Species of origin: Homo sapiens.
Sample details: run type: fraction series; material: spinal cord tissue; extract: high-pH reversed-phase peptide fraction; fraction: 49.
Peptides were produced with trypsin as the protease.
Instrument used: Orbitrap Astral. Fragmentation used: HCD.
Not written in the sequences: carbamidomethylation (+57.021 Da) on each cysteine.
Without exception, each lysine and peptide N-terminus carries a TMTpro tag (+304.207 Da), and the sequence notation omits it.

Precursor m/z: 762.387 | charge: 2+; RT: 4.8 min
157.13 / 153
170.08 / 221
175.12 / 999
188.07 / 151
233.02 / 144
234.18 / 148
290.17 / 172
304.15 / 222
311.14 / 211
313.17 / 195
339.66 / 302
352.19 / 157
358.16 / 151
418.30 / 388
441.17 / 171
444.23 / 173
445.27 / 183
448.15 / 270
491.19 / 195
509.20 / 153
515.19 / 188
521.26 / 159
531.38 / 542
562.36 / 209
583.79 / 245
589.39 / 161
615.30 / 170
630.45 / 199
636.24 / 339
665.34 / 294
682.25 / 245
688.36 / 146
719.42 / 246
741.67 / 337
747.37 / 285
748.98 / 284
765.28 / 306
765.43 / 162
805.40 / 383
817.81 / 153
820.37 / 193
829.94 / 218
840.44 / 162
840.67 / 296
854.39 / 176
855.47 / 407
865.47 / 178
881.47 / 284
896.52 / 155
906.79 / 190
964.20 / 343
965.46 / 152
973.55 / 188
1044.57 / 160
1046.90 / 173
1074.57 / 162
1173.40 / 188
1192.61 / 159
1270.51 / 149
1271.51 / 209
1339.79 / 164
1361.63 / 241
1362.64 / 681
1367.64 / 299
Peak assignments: 175.12 [y1], 636.24 [y5], 765.28 [y6], 418.30 [b1], 531.38 [b2], 630.45 [b3]
Proposed sequence: LLVEEGCEDR
P(correct): 99%
Mods: only the fixed ones
Share of listed intensity explained: 18%
Cleavages seen: 6 of 9
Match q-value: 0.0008
Observed mass: 1522.759 Da